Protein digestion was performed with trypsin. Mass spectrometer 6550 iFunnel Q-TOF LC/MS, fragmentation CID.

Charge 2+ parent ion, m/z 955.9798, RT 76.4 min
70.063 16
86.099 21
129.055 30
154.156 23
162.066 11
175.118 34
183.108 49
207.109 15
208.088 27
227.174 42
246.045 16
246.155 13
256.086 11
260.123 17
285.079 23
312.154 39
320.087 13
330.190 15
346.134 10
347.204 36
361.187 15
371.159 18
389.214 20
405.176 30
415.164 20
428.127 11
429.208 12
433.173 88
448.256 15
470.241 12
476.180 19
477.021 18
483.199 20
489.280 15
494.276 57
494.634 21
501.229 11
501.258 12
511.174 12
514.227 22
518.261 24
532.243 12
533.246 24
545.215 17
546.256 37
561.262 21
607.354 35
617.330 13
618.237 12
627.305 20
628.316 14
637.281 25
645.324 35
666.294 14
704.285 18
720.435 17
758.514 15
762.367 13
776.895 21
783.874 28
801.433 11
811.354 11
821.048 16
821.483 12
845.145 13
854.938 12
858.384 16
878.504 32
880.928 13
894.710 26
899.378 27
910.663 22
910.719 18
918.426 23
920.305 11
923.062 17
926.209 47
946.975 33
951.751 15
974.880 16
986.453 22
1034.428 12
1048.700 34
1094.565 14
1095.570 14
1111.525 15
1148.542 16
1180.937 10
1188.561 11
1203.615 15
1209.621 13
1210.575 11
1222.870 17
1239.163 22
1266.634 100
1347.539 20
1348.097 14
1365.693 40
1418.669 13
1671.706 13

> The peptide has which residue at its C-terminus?
It is arginine (R).

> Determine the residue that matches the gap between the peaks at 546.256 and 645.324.
Taking the difference yields 99.068, in agreement with valine (V), residue mass 99.068.

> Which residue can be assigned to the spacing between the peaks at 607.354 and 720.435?
For a gap of 113.081, the match is leucine or isoleucine (L/I), with residue mass 113.084.

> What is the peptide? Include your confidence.
ISECLVGDDTGTILFTAR, 99%

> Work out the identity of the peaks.
175.12 [y1], 246.16 [y2], 347.20 [y3], 607.35 [y5], 720.44 [y6], 821.48 [y7], 878.50 [y8], 1266.63 [y12], 1365.69 [y13], 433.17 [b4], 546.26 [b5], 645.32 [b6], 312.15 [b3-H2O], 415.16 [b4-H2O], 405.18 [a4], 518.26 [a5], 617.33 [a6], 946.98 [parent-H2O²⁺], 260.12 [int TGT], 320.09 [int SEC]

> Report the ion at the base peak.
The identity of the m/z 1266.634 peak is y12: the last 12 residues (GDDTGTILFTAR), charge 1+.

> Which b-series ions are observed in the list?
b4, b5 and b6.

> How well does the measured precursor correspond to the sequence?
Error in ppm: -0.3 (calculated m/z 955.9800).